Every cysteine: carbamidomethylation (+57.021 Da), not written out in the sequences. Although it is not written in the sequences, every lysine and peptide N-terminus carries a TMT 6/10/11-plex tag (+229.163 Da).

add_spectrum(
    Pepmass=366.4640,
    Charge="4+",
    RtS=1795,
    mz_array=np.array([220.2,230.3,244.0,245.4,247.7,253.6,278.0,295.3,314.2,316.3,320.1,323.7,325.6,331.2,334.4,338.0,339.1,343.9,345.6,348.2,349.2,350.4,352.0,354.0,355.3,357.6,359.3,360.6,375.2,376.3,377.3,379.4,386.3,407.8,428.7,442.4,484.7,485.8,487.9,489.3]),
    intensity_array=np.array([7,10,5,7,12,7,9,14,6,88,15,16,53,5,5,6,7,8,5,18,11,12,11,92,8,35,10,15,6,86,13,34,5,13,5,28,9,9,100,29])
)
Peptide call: RSFHGCIK - 99%
PTMs: only the fixed ones
Calculated monoisotopic mass: 1461.8280 Da
Matched intensity: 52%
Backbone bonds with an ion: 5 of 7
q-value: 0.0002
Source protein: Laminin subunit alpha-1 (LAMA1, P25391)
Observed mass: 1461.827 Da
Residues the ladder does not order: S2-H4
Explained peaks: 325.6: b6+++ or y3++; 354.0: y4++; 359.3: y1-NH3; 376.3: y1; 377.3: y1 M+1; 379.4: b4++; 386.3: b1; 407.8: b5++; 487.9: b6++; 489.3: y2

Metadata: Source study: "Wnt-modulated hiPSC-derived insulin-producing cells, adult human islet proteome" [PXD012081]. Sample: Homo sapiens. Experimental condition: run type: fraction series; material: hiPSC-derived pancreatic endocrine cells and adult pancreatic islets (mixed in TMT pool); extract: basic pH reversed-phase peptide fraction. Protease for the digest: trypsin. Fragment spectra were generated by CID and measured on Orbitrap Fusion. Fragment m/z values are accurate only to about 0.5.